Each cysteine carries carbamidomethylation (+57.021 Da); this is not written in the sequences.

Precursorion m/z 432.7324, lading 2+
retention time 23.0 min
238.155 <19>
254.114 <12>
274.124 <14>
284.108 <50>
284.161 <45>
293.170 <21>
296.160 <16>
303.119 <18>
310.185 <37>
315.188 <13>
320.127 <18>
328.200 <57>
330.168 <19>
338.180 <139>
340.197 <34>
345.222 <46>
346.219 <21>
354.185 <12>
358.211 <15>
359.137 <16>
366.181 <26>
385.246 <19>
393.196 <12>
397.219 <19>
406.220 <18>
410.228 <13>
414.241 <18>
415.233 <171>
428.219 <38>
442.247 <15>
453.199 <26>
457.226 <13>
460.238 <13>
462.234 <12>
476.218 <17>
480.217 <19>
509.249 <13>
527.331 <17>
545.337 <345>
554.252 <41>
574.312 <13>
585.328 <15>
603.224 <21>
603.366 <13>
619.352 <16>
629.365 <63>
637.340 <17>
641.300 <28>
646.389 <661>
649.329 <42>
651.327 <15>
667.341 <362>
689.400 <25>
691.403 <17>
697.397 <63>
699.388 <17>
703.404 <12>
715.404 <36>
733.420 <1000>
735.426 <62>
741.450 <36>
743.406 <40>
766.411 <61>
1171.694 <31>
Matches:
#1 MSTISGLR (secure)
PTMs: none
Calculated mass: 863.4535 Da
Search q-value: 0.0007
Stretches of unproven order: I4-S5, G6-R8
Ion assignments: 733.420 = y7; 646.389 = y6; 545.337 = y5; 415.233 = y4-NH3; 629.365 = y6-NH3; 328.200 = y3-NH3; 345.222 = y3; 715.404 = y7-H2O; 320.127 = b3; 414.241 = y4-H2O; 527.331 = y5-H2O; 358.211 = y7-H2O^2; 315.188 = y6-NH3^2

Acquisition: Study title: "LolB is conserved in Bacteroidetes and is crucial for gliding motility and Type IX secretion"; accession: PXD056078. The sample was prepared from Flavobacterium johnsoniae. Proteolytic enzyme: trypsin. Spectra were acquired on timsTOF Pro.